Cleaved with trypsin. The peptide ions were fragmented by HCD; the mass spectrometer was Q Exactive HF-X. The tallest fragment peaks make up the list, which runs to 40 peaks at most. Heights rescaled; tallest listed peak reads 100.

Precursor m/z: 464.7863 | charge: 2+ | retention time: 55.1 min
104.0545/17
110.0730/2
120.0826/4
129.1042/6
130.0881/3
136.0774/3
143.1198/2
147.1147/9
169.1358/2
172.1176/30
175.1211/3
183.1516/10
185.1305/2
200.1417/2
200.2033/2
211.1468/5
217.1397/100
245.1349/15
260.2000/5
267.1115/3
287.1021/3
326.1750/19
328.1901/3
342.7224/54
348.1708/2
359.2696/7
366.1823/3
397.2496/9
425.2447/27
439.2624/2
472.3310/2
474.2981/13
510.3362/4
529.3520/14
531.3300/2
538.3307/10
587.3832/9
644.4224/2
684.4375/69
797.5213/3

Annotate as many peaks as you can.
* 147.11 = y1
* 260.20 = y2
* 359.27 = y3
* 474.30 = y4
* 587.38 = y5
* 684.44 = y6
* 342.72 = y6²⁺
* 797.52 = y7
* 245.13 = b2
* 129.10 = y1-H2O
* 130.09 = y1-NH3
* 217.14 = a2
* 183.15 = LP-CO internal
* 211.15 = LP internal
* 326.18 = PID internal
* 328.19 = IDV internal
* 425.24 = PIDV internal
* 439.26 = LPID internal
* 538.33 = PIDVL internal
* 104.05 = imm. M

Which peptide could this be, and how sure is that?
MLPIDVLK
Estimated probability: 99%